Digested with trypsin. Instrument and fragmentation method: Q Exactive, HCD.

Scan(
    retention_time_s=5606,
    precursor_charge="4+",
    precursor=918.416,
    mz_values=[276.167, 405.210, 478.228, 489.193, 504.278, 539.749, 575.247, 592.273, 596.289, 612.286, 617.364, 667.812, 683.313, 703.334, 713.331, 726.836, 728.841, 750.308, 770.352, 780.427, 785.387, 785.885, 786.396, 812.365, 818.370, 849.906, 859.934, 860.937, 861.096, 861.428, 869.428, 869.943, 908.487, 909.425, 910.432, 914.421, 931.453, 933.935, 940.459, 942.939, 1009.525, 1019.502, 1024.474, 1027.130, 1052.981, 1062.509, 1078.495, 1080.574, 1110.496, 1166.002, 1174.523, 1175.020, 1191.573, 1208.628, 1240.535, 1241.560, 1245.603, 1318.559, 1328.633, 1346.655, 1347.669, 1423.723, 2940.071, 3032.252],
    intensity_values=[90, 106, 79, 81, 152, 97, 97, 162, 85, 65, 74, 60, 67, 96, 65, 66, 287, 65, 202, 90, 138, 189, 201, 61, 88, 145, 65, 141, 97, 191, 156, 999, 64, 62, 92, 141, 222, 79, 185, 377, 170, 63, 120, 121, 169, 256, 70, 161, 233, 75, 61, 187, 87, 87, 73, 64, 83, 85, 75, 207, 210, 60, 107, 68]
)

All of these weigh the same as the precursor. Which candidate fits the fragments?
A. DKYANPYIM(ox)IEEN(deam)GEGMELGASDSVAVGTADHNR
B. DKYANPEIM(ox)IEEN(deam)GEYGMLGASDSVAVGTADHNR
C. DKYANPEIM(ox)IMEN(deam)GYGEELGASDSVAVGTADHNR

Selected: C, DKYANPEIM(ox)IMEN(deam)GYGEELGASDSVAVGTADHNR. How many b and y ions match? 12 for A, 18 for B and 27 for C.

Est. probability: 0.98
Labelled peaks: {"y19++": 942.939, "y15++": 728.841, "y22++": 1110.496, "b8": 931.453, "y7": 770.352, "y16++ iso1": 785.885, "y23++": 1175.020, "y9": 940.459, "y21++": 1052.981, "b5": 592.273, "y8": 869.428, "y17++": 849.906, "y18++": 914.421, "y16++": 785.387, "y29+++": 1027.130, "y20++": 1024.474, "b5-NH3": 575.247, "b9++": 539.749, "b7": 818.370, "b10": 1191.573, "b10++": 596.289, "b4": 478.228, "y19-H2O++": 933.935, "y23-H2O++": 1166.002, "y13": 1328.633, "y24++": 1240.535, "b9": 1078.495, "y20+++": 683.313, "y6": 713.331, "y5": 612.286, "b14++": 812.365}